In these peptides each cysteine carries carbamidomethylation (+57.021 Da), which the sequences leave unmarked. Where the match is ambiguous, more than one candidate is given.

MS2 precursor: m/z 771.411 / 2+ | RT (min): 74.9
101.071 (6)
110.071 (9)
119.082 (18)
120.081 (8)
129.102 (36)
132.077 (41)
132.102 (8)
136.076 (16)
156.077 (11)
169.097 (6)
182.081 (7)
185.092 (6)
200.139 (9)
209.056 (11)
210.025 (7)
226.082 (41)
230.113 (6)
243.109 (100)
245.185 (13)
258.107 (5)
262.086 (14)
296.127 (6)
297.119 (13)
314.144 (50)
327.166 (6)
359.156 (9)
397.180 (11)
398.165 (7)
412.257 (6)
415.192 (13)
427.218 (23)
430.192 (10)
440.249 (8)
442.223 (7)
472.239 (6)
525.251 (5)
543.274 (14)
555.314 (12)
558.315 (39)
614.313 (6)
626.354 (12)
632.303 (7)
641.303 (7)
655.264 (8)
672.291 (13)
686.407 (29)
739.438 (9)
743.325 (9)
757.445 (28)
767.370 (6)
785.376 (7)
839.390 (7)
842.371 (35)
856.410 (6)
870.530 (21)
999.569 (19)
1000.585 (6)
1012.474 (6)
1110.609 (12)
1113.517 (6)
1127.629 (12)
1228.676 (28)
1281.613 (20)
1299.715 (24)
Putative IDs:
1. NQATQEIAKPSELL [0.99]
Mods: none
Matched intensity: 64%
Bonds covered: 10 of 13
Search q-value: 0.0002
Organism: Homo sapiens
Order not shown by the fragments: N1-Q2, P10-E12
Labelled peaks:
243.109 b_2
314.144 b_3
226.082 b_2-NH3
558.315 y_5
686.407 y_6
757.445 y_7
1228.676 y_11
1299.715 y_12
427.218 internal PSEL
870.530 y_8
999.569 y_9
415.192 b_4
245.185 y_2
672.291 b_6
297.119 b_3-NH3
555.314 y_10-H2O++
1110.609 y_10-NH3
1127.629 y_10
397.180 b_4-H2O
430.192 internal ATQE
739.438 y_7-H2O
359.156 internal TQE
200.139 internal AK
132.102 y_1
655.264 b_6-NH3
839.390 b_8-NH3
785.376 b_7
398.165 b_4-NH3
101.071 Q immonium
856.410 b_8
230.113 internal TQ
472.239 internal TQEI
767.370 b_7-H2O
185.092 internal PS
258.107 internal QE

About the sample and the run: The biological source of the sample is Homo sapiens. Sample details: material: prefrontal cortex, sarkosyl-insoluble filament extract; clinical group: FTLD-TDP type C; extract: sarkosyl-insoluble, chymotrypsin digest; fraction: 2. Cleaved with chymotrypsin. Fragmentation by HCD; spectra measured on Q Exactive Plus.